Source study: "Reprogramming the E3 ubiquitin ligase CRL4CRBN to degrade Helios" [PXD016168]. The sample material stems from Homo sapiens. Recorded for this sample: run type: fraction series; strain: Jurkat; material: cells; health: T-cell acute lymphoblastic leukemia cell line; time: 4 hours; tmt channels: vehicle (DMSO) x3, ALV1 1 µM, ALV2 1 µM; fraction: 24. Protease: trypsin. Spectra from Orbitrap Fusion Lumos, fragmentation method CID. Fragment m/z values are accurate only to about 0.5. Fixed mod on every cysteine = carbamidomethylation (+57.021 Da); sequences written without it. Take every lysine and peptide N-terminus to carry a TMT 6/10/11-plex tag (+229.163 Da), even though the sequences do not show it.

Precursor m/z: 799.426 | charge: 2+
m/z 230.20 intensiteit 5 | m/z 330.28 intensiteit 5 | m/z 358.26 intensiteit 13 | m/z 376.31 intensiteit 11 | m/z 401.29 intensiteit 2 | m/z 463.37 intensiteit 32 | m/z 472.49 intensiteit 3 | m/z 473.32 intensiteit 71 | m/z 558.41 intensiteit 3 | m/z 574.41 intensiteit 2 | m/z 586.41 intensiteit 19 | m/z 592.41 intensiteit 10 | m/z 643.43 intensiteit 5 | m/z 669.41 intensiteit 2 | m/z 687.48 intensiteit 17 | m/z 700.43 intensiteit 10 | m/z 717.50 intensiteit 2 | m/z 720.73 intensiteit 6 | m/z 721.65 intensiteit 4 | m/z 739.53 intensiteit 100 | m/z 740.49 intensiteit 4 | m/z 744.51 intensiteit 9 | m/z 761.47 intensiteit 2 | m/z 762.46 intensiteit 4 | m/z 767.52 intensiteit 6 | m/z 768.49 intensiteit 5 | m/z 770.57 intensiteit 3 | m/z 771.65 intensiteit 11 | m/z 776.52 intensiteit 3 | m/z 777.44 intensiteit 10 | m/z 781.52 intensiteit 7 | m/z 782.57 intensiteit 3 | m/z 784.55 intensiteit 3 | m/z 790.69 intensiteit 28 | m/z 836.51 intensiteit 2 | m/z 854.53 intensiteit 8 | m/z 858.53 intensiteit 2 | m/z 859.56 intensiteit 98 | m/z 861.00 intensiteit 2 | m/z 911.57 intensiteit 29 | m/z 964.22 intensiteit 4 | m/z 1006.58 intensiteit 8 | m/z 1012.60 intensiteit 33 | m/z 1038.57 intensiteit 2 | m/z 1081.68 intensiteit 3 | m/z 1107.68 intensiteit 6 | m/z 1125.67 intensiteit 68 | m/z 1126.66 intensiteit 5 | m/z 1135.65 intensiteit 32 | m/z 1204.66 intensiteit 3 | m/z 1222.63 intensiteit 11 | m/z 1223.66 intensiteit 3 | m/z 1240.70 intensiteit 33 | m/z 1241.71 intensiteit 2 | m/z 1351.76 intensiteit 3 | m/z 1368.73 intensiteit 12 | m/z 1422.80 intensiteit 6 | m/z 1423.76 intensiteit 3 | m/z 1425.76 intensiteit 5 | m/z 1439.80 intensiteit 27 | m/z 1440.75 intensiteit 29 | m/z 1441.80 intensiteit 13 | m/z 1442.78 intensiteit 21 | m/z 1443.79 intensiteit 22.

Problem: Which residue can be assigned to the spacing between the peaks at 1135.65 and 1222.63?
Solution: The step is 86.98; serine (S) has residue mass 87.03 and matches it.

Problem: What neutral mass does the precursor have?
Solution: The m/z less the proton mass (1.00728), all multiplied by 2, is 1596.837 Da.

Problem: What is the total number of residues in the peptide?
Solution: Number of residues: 10.

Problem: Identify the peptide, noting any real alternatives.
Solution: QDLTGDFESK
Confidence in the match: 0.99

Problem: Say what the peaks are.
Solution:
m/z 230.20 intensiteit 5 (?) | m/z 330.28 intensiteit 5 (a(1)) | m/z 358.26 intensiteit 13 (b(1)) | m/z 376.31 intensiteit 11 (y(1)) | m/z 401.29 intensiteit 2 (?) | m/z 463.37 intensiteit 32 (y(2)) | m/z 472.49 intensiteit 3 (?) | m/z 473.32 intensiteit 71 (b(2)) | m/z 558.41 intensiteit 3 (a(3)) | m/z 574.41 intensiteit 2 (y(3)-H2O) | m/z 586.41 intensiteit 19 (b(3)) | m/z 592.41 intensiteit 10 (y(3)) | m/z 643.43 intensiteit 5 (?) | m/z 669.41 intensiteit 2 (b(4)-H2O) | m/z 687.48 intensiteit 17 (b(4)) | m/z 700.43 intensiteit 10 (?) | m/z 717.50 intensiteit 2 (?) | m/z 720.73 intensiteit 6 (?) | m/z 721.65 intensiteit 4 (?) | m/z 739.53 intensiteit 100 (y(4)) | m/z 740.49 intensiteit 4 (y(4) M+1) | m/z 744.51 intensiteit 9 (b(5)) | m/z 761.47 intensiteit 2 (?) | m/z 762.46 intensiteit 4 (?) | m/z 767.52 intensiteit 6 (?) | m/z 768.49 intensiteit 5 (?) | m/z 770.57 intensiteit 3 (?) | m/z 771.65 intensiteit 11 (?) | m/z 776.52 intensiteit 3 (?) | m/z 777.44 intensiteit 10 (?) | m/z 781.52 intensiteit 7 (?) | m/z 782.57 intensiteit 3 (?) | m/z 784.55 intensiteit 3 (?) | m/z 790.69 intensiteit 28 (prec-H2O^2+) | m/z 836.51 intensiteit 2 (y(5)-H2O) | m/z 854.53 intensiteit 8 (y(5)) | m/z 858.53 intensiteit 2 (?) | m/z 859.56 intensiteit 98 (b(6)) | m/z 861.00 intensiteit 2 (?) | m/z 911.57 intensiteit 29 (y(6)) | m/z 964.22 intensiteit 4 (?) | m/z 1006.58 intensiteit 8 (b(7)) | m/z 1012.60 intensiteit 33 (y(7)) | m/z 1038.57 intensiteit 2 (?) | m/z 1081.68 intensiteit 3 (?) | m/z 1107.68 intensiteit 6 (?) | m/z 1125.67 intensiteit 68 (y(8)) | m/z 1126.66 intensiteit 5 (y(8) M+1) | m/z 1135.65 intensiteit 32 (b(8)) | m/z 1204.66 intensiteit 3 (b(9)-H2O) | m/z 1222.63 intensiteit 11 (b(9)) | m/z 1223.66 intensiteit 3 (?) | m/z 1240.70 intensiteit 33 (y(9)) | m/z 1241.71 intensiteit 2 (y(9) M+1) | m/z 1351.76 intensiteit 3 (?) | m/z 1368.73 intensiteit 12 (?) | m/z 1422.80 intensiteit 6 (?) | m/z 1423.76 intensiteit 3 (?) | m/z 1425.76 intensiteit 5 (?) | m/z 1439.80 intensiteit 27 (?) | m/z 1440.75 intensiteit 29 (?) | m/z 1441.80 intensiteit 13 (?) | m/z 1442.78 intensiteit 21 (?) | m/z 1443.79 intensiteit 22 (?).

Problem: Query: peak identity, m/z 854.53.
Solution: The peak at m/z 854.53 comes from y(5), that is, the last 5 residues (DFESK), charge 1+.

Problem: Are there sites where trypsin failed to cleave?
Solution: It has none.

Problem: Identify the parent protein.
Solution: TBC1 domain family member 31 (TBC1D31, Q96DN5), residues 393 to 402.

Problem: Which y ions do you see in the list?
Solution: y1, y2, y3, y4, y5, y6, y7, y8 and y9.